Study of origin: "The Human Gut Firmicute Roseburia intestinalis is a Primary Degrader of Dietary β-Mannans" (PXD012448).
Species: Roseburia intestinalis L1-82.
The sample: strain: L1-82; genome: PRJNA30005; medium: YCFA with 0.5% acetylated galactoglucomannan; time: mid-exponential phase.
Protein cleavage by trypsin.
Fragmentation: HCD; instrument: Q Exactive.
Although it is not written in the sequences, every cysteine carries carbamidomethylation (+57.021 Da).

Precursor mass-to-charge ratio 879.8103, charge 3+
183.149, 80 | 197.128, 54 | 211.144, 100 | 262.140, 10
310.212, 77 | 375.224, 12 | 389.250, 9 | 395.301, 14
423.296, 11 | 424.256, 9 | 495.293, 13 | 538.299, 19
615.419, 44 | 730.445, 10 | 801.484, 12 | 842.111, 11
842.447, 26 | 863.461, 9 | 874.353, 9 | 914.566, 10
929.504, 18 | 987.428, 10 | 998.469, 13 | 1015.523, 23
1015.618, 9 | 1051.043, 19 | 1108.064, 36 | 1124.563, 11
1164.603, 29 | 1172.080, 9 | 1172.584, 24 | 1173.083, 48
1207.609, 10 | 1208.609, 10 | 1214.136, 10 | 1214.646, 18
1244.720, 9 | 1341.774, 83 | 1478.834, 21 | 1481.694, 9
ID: IPVINAGDGGHQHPTQTLADLLTIR
Estimated confidence: very strong, 99%
Close rivals: nothing close
Mods: none | Elemental formula: C115H189N35O36 | Bonds covered: 16 of 24 | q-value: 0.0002 | Species: Roseburia intestinalis | Measured neutral mass: 2636.409 Da | Stretches of unproven order: G7-D8, G9-Q12, T15-Q16, T23-R25
Peak assignments:
mz,ion
211.144,b2
1341.774,y12
183.149,a2
310.212,b3
197.128,internal PV
615.419,y5
1108.064,y21++
1164.603,y22++
842.447,y24+++ M+1
1015.523,y19++
1478.834,y13
1051.043,y20++
1214.646,y23++ M+1
929.504,y17++
395.301,a4
495.293,internal PVINA
801.484,y7
423.296,b4
842.111,y24+++
1214.136,y23++
730.445,y6
914.566,y8
424.256,internal PVIN
1244.720,y11
1015.618,y9
389.250,y3